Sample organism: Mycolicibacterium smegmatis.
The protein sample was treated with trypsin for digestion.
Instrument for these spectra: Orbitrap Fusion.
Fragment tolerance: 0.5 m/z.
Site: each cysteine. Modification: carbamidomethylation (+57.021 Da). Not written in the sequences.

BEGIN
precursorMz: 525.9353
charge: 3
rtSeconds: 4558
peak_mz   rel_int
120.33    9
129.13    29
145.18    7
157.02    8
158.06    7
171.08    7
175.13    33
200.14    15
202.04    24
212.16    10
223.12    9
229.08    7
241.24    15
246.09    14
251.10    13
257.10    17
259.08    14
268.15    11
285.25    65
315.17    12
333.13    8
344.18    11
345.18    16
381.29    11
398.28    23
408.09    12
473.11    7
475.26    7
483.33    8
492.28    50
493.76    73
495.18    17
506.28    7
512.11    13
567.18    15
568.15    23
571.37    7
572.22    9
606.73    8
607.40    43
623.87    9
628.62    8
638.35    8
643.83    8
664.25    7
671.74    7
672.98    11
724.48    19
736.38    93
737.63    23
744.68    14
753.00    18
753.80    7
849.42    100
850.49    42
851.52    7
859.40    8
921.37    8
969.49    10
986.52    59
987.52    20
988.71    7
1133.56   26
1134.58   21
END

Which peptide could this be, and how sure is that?
1) AGSNLFHIEDFVAR	0.99

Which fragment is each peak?
129.13 b2, 157.02 y1-H2O, 175.13 y1, 229.08 y2-NH3, 246.09 y2, 345.18 y3, 475.26 y4-NH3, 483.33 y12(3+), 492.28 y4, 493.76 y8(2+), 567.18 y9(2+), 572.22 b6-H2O, 607.40 y5, 623.87 y10(2+), 724.48 y12(2+), 736.38 y6, 753.00 y13(2+), 849.42 y7, 850.49 y7 13C, 969.49 b9, 986.52 y8, 987.52 y8 13C, 1133.56 y9, 1134.58 y9 13C

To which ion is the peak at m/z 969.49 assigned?
For m/z 969.49, the assignment is b9: the first 9 residues (AGSNLFHIE), charge 1+.

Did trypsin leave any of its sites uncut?
None were missed.

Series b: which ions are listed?
b2 and b9.